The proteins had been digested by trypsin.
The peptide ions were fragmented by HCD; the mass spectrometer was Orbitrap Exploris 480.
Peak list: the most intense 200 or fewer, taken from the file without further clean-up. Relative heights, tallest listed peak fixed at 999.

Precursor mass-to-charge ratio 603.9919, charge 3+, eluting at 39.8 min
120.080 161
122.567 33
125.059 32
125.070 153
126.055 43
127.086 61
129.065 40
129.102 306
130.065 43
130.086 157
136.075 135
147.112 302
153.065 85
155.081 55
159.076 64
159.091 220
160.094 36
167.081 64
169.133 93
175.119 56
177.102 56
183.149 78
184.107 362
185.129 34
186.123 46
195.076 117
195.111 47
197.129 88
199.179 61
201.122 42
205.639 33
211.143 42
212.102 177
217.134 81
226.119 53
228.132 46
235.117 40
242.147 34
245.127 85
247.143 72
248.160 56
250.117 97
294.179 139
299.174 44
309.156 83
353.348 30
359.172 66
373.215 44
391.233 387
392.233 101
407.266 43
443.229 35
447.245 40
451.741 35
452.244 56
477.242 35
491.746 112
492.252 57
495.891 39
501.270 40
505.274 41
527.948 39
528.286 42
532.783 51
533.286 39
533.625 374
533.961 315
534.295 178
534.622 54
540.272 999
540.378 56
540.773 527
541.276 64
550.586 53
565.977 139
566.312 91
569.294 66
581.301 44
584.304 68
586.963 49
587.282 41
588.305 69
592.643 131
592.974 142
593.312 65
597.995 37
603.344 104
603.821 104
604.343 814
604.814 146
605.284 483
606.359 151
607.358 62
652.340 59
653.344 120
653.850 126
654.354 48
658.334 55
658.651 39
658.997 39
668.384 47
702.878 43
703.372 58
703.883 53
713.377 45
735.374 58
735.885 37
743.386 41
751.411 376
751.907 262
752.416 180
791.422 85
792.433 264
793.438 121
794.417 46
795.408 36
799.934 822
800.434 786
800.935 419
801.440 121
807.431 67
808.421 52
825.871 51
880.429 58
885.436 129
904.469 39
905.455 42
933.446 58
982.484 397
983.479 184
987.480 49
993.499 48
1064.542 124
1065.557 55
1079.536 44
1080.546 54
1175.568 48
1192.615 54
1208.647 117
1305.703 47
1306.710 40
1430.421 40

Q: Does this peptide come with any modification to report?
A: Negative.

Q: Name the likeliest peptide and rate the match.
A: NPPPVLQGSQWSKPFK
Confidence: high

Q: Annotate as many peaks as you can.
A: y1 at 147.112; y2 at 294.179; y3 at 391.233; y5 at 606.359; y6 at 792.433; y9 at 1064.542; y9^2 at 532.783; y10 at 1192.615; y11 at 1305.703; y11^2 at 653.344; y12^2 at 702.878; y13^2 at 751.411; y14^2 at 799.934; y14^3 at 533.625; y15^3 at 565.977; b2 at 212.102; b3 at 309.156; b5 at 505.274; y1-H2O at 129.102; y1-NH3 at 130.086; y7-H2O^2 at 451.741; y7-NH3^2 at 452.244; y10-NH3 at 1175.568; y10-NH3^2 at 588.305; y14-NH3^2 at 791.422; b2-NH3 at 195.076; a2 at 184.107; precursor-H2O^3 at 597.995; internal PV-CO at 169.133; internal PP at 195.111; internal PV at 197.129; internal PF-CO at 217.134; internal LQ at 242.147; internal PF at 245.127; internal PPVL at 407.266; imm(F) at 120.080; imm(W) at 159.091; imm(W) isotope at 160.094; y3 isotope at 392.233; y9^2 isotope at 533.286; y14^3 isotope at 533.961; y14^3 2nd isotope at 534.295; y15^3 isotope at 566.312; y5 isotope at 607.358; y11^2 isotope at 653.850; y11^2 2nd isotope at 654.354; y13^2 isotope at 751.907; y13^2 2nd isotope at 752.416; y6 isotope at 793.438; y14^2 isotope at 800.434; y14^2 2nd isotope at 800.935; y14^2 3rd isotope at 801.440; y11 isotope at 1306.710